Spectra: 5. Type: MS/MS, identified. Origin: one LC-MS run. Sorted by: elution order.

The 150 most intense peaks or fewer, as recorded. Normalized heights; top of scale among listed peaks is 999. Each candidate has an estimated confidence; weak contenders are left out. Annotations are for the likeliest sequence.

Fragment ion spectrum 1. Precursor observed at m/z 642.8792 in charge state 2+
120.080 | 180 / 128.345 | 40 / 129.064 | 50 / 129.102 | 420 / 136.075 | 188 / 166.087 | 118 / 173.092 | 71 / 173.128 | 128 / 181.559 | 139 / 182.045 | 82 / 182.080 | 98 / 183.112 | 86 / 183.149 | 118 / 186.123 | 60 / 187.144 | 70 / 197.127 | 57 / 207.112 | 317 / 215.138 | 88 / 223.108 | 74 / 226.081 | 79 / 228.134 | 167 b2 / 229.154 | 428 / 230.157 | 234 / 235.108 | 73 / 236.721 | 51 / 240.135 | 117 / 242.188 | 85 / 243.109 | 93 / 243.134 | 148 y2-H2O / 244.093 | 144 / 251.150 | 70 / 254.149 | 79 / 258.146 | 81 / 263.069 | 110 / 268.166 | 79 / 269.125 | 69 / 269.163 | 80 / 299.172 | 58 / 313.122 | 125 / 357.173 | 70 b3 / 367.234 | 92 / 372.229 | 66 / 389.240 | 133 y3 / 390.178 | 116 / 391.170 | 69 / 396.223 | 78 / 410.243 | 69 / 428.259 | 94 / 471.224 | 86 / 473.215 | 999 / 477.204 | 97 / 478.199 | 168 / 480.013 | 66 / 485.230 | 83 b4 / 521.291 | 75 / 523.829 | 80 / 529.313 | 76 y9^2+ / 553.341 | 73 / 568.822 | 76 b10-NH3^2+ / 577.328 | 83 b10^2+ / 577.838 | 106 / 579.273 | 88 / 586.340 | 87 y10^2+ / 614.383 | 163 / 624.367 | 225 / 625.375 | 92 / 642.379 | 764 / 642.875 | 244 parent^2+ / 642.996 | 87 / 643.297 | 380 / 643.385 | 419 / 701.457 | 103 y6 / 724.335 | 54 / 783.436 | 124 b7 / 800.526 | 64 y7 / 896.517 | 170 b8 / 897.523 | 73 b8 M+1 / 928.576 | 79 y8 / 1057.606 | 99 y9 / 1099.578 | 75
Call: LNEQVKAIKEL - secure, 99%

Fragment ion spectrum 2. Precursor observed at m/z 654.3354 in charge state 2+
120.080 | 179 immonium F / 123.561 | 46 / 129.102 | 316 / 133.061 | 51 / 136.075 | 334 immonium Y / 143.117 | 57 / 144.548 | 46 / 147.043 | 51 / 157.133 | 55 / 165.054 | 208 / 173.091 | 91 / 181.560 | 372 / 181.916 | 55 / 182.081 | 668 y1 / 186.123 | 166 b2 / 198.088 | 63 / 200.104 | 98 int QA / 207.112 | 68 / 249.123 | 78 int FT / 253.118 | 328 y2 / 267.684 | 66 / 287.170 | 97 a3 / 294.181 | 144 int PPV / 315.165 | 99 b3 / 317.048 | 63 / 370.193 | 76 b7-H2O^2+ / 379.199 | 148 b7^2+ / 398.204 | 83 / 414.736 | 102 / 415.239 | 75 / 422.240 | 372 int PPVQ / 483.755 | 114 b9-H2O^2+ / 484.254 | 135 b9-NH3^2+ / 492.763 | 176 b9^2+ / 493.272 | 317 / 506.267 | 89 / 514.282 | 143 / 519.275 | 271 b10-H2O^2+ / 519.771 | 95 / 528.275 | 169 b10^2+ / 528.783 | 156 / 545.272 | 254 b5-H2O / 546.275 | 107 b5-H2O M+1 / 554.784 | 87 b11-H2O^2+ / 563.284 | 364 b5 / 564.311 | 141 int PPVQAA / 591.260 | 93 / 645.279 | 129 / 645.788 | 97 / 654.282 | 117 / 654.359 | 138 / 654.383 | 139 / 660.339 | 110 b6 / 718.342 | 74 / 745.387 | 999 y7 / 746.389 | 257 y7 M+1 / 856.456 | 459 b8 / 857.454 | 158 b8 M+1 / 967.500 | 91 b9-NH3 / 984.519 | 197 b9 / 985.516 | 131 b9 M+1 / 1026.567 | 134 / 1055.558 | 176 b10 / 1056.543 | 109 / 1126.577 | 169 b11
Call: GKEFTPPVQAAY - secure, 99%

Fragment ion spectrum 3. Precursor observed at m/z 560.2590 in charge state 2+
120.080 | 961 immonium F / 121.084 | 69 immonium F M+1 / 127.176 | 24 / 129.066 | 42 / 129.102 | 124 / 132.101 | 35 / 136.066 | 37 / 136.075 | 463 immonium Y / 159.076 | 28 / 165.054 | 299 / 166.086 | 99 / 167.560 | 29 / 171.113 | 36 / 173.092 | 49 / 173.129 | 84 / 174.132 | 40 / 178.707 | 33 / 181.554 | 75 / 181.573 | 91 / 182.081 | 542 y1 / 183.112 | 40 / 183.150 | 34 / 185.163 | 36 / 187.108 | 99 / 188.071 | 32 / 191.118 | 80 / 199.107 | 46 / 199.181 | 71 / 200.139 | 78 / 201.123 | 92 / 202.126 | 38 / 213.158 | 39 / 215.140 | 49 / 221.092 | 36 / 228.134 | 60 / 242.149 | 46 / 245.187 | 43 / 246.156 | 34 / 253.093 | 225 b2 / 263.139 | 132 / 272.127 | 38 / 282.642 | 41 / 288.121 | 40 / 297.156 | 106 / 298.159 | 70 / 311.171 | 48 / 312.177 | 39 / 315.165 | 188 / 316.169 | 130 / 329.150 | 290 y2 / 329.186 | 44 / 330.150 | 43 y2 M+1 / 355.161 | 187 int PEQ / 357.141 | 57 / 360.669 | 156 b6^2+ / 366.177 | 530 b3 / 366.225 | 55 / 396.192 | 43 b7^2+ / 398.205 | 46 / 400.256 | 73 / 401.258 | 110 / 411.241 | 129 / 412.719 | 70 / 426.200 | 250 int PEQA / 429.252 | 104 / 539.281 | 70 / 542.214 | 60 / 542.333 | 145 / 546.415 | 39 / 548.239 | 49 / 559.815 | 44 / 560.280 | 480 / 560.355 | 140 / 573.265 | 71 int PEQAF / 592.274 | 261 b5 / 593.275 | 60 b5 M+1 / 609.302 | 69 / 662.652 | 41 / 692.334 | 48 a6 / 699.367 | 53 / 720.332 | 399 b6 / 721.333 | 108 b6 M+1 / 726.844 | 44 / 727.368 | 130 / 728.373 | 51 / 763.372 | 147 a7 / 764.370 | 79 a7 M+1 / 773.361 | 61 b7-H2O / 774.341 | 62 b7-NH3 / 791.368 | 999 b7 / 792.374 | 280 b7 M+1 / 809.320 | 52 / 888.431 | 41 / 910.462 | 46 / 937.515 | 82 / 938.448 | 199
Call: DHLPEQAFY - secure, 99%

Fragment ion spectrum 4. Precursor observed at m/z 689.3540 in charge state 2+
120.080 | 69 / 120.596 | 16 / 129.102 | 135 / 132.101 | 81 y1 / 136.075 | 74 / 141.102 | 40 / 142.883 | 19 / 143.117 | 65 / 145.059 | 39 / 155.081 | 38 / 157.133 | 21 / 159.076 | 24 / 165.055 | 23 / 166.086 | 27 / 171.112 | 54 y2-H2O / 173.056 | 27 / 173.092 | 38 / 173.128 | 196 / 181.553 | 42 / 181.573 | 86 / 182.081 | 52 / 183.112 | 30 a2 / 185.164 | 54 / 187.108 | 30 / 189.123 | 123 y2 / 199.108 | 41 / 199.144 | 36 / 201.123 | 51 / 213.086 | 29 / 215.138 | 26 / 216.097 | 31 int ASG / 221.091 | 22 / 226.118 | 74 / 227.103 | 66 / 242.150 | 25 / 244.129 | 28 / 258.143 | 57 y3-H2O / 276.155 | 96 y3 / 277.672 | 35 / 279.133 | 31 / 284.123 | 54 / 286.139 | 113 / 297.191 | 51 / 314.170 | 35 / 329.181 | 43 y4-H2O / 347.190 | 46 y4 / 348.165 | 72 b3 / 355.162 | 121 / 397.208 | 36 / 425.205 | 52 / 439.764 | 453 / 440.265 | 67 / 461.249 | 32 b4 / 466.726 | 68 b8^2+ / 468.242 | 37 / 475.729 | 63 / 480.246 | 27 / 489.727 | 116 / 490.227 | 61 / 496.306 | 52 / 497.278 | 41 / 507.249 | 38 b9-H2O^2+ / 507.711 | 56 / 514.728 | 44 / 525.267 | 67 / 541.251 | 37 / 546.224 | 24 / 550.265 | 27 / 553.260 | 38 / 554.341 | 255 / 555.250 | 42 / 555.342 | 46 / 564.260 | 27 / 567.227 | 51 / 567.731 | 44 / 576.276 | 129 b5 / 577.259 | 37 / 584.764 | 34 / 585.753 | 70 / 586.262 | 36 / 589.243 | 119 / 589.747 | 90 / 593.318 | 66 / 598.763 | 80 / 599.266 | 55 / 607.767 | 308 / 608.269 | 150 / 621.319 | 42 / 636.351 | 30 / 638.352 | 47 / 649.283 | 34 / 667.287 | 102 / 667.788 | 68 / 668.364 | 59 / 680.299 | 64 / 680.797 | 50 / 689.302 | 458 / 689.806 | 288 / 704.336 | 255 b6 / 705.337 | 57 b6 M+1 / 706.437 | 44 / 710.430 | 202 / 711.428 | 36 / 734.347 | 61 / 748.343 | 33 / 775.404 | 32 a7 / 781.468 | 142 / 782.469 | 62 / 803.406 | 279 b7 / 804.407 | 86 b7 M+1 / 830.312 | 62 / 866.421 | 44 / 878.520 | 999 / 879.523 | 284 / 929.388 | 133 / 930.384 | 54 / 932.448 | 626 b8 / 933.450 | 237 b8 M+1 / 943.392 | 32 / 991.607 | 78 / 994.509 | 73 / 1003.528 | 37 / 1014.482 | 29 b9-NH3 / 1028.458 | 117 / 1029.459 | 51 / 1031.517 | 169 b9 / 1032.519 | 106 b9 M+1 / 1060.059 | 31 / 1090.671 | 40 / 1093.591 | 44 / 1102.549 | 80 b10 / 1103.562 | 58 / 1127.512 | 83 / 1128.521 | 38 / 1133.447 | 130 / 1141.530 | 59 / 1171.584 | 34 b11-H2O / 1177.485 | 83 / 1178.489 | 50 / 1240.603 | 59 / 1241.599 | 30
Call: [Gln->pyro-Glu]-QVHLDQVEVASGL - secure, 99%

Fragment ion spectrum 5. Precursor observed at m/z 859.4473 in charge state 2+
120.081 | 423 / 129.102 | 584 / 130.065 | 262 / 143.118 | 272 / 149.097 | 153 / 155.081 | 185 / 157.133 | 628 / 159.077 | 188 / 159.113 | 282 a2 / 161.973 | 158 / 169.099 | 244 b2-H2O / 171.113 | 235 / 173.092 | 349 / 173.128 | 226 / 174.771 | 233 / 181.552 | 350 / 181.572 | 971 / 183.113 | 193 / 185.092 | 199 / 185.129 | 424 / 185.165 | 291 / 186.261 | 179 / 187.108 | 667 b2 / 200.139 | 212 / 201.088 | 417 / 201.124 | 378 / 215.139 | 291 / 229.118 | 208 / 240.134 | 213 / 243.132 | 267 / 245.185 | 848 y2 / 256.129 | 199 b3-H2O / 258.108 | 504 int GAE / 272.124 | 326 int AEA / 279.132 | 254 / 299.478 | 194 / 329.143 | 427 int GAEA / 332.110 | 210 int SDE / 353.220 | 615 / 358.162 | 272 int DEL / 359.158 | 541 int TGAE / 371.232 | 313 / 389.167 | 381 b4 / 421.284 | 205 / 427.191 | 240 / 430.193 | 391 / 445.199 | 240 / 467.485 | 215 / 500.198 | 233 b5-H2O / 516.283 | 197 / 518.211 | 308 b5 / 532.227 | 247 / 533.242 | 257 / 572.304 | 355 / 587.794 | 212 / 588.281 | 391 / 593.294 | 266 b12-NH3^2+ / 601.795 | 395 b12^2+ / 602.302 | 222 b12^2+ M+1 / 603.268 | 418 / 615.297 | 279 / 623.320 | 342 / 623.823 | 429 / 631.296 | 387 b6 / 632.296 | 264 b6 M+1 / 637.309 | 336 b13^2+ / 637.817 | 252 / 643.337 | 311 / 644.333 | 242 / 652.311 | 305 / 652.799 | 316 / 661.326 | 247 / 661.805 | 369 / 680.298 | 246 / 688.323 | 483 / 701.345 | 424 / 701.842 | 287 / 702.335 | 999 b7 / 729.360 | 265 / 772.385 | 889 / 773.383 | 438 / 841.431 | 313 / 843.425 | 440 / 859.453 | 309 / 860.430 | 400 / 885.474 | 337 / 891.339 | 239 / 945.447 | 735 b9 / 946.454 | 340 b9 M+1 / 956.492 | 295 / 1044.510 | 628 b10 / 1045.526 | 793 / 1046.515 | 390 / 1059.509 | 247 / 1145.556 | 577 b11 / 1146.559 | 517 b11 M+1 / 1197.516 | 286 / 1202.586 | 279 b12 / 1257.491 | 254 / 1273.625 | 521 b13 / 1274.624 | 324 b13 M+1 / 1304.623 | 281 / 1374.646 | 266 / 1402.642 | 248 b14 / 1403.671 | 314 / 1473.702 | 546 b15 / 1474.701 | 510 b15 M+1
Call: VSSDELAKDVTGAEALL - secure, 99%

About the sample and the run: The sample was prepared from Homo sapiens. Peptides were generated by digestion with chymotrypsin. Fragmentation was carried out by HCD, with Orbitrap Eclipse as the instrument.